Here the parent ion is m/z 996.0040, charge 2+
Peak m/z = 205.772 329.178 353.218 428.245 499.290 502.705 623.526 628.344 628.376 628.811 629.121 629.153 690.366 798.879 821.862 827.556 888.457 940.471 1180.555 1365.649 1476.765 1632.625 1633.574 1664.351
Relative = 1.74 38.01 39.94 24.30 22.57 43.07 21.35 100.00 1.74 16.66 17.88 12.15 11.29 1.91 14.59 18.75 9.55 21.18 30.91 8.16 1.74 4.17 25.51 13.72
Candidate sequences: {"[+57.0215]-ASLVAQPSTSSQSVQTSGAK": 0.40}
Observed mass: 1989.993 Da
Assigned peaks:
* 329.178 = b3
* 1180.555 = y12
* 428.245 = b4
* 499.290 = b5
* 690.366 = y7
* 888.457 = y18^2

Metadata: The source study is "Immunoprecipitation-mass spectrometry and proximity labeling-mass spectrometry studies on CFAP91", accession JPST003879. Organism of origin: Mus musculus. Experimental condition: method: nanoLC-MS/MS, timsTOF Pro. For digestion, trypsin was used.